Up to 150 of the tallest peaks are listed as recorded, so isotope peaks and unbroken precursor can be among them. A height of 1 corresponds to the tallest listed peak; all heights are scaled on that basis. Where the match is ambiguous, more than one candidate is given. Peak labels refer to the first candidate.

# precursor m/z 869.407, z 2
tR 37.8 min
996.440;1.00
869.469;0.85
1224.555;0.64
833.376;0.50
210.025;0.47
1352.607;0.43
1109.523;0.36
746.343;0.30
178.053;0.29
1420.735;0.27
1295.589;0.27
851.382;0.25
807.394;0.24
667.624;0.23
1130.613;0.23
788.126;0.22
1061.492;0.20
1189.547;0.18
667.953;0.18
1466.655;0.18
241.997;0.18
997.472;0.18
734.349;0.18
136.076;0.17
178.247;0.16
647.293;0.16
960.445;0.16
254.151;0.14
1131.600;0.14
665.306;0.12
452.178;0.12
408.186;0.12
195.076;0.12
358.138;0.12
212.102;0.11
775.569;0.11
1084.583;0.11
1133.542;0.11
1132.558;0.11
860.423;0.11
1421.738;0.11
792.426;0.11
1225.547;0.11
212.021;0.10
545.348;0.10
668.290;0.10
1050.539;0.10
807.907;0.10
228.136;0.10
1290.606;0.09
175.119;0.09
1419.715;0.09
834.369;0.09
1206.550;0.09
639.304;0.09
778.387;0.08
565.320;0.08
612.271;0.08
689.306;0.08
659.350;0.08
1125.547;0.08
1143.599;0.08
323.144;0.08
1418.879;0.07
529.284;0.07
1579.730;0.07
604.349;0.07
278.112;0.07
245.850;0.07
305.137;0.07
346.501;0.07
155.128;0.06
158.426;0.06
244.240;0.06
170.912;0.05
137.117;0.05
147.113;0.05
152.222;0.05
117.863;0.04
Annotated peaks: y1 +K[Label:13C(6)15N(2)] = 155.128, y6 = 746.343, y7 +S = 833.376, y8 +Y = 996.440, y9 +I = 1109.523, y10 +D = 1224.555, y11 +A = 1295.589, y12 +G = 1352.607, y13 +N = 1466.655, y14 +L = 1579.730, y1-H2O = 137.117, y10-H2O = 1206.550, y12-NH3++ = 668.290, b3-H2O = 254.151, int(NGAD) = 358.138, imm Y = 136.076, y10 isotope = 1225.547
Possible peptides: {"ASLNGADIYSGC[Carbamidomethyl]C[Carbamidomethyl]TLK[Label:13C(6)15N(2)]": "very strong"}
Calculated mass: 1736.7953 Da
Share of listed intensity explained: 35%
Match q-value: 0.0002
Organism: Homo sapiens
Order not shown by the fragments: A1-S2, G11-L15

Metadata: organism=Homo sapiens. Conditions of this sample: strain: PC-3; material: cells; extract: streptavidin pull-down of APEX-biotinylated proteins; silac mix: light empty-vector APEX control and heavy APEX-G3BP1. For digestion, trypsin was used. Setup: Orbitrap Fusion Lumos, HCD.